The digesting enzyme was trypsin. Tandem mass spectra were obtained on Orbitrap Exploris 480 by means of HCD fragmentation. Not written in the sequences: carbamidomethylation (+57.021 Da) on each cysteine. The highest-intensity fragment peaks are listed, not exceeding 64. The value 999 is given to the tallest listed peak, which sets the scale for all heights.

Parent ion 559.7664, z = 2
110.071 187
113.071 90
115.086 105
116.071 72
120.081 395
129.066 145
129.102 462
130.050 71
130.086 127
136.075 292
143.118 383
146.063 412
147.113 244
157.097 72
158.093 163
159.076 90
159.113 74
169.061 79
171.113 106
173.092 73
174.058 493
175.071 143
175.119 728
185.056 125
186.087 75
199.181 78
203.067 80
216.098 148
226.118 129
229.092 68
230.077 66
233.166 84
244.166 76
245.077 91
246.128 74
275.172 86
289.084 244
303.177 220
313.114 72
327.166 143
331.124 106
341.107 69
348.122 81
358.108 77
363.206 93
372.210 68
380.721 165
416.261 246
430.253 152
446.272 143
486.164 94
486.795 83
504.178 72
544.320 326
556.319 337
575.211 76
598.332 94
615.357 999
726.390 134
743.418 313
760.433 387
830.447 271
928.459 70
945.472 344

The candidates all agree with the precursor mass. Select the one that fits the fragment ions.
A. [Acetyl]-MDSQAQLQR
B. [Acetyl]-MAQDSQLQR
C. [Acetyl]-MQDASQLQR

A, namely [Acetyl]-MDSQAQLQR. Number of matched b and y ions: 13 for A, 7 for B and 7 for C.

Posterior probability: 99%
Peak annotations: 146.06 [a1], 158.09 [y1-NH3], 174.06 [b1], 175.07 [int. DS-CO], 175.12 [y1], 185.06 [int. DS-H2O], 203.07 [int. DS], 216.10 [int. SQ], 289.08 [b2], 303.18 [y2], 313.11 [int. DSQ-H2O], 331.12 [int. DSQ], 348.12 [a3], 358.11 [b3-H2O], 372.21 [y6 2+], 416.26 [y3], 486.16 [b4-H2O], 504.18 [b4], 544.32 [y4], 575.21 [b5], 598.33 [y5-NH3], 615.36 [y5], 726.39 [y6-NH3], 743.42 [y6], 830.45 [y7], 945.47 [y8]